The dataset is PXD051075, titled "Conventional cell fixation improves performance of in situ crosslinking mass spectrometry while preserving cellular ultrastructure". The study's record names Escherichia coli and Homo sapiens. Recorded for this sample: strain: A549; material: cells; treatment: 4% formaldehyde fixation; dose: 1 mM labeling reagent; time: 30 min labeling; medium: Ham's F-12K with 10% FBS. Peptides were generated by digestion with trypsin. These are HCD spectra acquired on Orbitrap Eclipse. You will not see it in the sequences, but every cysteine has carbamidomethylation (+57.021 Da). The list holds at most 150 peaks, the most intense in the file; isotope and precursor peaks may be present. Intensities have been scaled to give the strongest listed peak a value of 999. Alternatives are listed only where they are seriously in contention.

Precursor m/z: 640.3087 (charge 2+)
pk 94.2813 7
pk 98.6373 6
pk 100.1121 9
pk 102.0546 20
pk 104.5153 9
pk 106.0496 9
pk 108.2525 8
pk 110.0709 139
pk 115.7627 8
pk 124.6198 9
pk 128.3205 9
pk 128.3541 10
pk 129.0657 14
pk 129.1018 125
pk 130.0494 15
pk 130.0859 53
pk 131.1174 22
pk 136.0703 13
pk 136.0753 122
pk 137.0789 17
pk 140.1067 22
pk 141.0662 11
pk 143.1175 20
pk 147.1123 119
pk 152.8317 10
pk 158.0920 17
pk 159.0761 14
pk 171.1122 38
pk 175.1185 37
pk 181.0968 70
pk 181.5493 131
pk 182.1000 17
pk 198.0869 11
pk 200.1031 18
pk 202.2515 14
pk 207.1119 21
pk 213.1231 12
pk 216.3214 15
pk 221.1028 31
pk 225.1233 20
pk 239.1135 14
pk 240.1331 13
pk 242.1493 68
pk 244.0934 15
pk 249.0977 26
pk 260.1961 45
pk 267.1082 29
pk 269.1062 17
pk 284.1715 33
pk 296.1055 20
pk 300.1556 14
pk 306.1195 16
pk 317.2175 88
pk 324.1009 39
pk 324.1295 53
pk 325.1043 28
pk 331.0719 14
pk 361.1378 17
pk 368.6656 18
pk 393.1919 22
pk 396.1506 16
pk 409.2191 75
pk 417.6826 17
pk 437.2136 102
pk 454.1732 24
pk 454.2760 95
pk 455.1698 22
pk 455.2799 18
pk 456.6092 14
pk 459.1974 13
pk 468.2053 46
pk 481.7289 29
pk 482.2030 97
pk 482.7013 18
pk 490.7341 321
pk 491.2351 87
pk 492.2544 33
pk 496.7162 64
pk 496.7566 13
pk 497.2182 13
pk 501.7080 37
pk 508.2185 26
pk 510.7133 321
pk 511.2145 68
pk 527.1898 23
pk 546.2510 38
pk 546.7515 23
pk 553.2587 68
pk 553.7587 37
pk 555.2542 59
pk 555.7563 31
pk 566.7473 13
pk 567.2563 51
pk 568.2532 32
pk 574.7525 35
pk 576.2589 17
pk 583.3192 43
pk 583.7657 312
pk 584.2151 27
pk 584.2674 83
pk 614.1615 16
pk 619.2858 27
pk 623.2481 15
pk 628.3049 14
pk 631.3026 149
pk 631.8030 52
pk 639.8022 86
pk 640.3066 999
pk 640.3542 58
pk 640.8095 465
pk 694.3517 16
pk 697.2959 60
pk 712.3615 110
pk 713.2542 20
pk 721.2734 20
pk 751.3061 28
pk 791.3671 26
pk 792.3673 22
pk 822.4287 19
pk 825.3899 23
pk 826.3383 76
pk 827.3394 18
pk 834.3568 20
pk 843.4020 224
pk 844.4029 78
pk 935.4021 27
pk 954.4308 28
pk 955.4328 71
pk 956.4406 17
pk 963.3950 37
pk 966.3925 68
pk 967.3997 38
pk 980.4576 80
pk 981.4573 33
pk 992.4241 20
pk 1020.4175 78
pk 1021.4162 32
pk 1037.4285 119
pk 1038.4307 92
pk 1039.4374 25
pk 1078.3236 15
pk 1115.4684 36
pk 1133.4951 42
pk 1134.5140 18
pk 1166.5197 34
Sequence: IGEHMEEHGIK
Conf.: 0.99
Modifications: none | Theoretical neutral mass: 1278.6027 Da | Explained intensity: 69% | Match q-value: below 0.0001 | Order not shown by the fragments: none
Fragment assignments: 102.0546 is E immonium | 110.0709 is H immonium | 129.1018 is y1-H2O | 130.0859 is y1-NH3 | 143.1175 is a2 | 147.1123 is y1 | 171.1122 is b2 | 239.1135 is internal EH-CO | 249.0977 is internal EH-H2O | 260.1961 is y2 | 267.1082 is internal EH | 269.1062 is internal HM | 300.1556 is b3 | 306.1195 is internal GEH-H2O | 317.2175 is y3 | 324.1295 is internal GEH | 396.1506 is internal EEH | 409.2191 is a4 | 437.2136 is b4 | 454.2760 is y4 | 455.1698 is internal GEHM | 455.2799 is y4 13C | 481.7289 is y8-H2O^2+ | 482.2030 is b8^2+ | 482.7013 is b8^2+ 13C | 490.7341 is y8^2+ | 491.2351 is y8^2+ 13C | 501.7080 is b9-H2O^2+ | 510.7133 is b9^2+ | 511.2145 is b9^2+ 13C | 527.1898 is internal EHME | 546.2510 is y9-H2O^2+ | 546.7515 is y9-H2O^2+ 13C | 555.2542 is y9^2+ | 555.7563 is y9^2+ 13C | 567.2563 is b10^2+ | 583.3192 is y5 | 583.7657 is y10^2+ | 584.2674 is y10^2+ 13C | 631.3026 is precursor-H2O^2+ | 631.8030 is precursor-H2O^2+ 13C | 640.3066 is precursor^2+ | 640.8095 is precursor^2+ 13C | 694.3517 is y6-H2O | 697.2959 is b6 | 712.3615 is y6 | 825.3899 is y7-H2O | 826.3383 is b7 | 827.3394 is b7 13C | 843.4020 is y7 | 844.4029 is y7 13C | 935.4021 is a8 | 963.3950 is b8 | 980.4576 is y8 | 981.4573 is y8 13C | 992.4241 is a9 | 1020.4175 is b9 | 1021.4162 is b9 13C | 1133.4951 is b10 | 1166.5197 is y10